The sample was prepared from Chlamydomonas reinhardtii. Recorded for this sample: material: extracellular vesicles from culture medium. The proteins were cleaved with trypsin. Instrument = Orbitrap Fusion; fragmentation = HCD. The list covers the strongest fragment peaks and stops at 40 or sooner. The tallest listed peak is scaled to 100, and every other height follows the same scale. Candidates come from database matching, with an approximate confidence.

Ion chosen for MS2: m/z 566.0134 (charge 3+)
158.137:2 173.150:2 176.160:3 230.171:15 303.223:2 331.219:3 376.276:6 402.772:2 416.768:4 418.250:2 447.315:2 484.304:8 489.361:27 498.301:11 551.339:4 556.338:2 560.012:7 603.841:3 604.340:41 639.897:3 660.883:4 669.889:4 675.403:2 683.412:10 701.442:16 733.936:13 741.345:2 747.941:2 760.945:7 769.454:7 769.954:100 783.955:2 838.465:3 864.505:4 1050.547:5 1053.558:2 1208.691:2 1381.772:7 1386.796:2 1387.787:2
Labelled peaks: 376.276 is y1 +K[TMT6plex]; 489.361 is y2 +I; 701.442 is y4 +PD; 864.505 is y5 +Y; 639.897 is y7^2 +GK[TMT6plex]; 683.412 is y8^2 +S; 331.219 is b1 +[TMT6plex]-T; 418.250 is b2 +S; 416.768 is b4^2 +GK[TMT6plex]; 498.301 is b5^2 +Y; 604.340 is b7^2 +PD; 660.883 is b8^2 +I; 303.223 is a1; 560.012 is p-H2O^3; 675.403 is internal GK[TMT6plex]YP; 230.171 is tag ion
Candidate: [TMT6plex]-TSGK[TMT6plex]YPDIK[TMT6plex], probability 99%
Share of listed intensity explained: 46%; Cleavages seen: 6 of 8; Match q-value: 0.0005; Residues the ladder does not order: G3-K4, P6-D7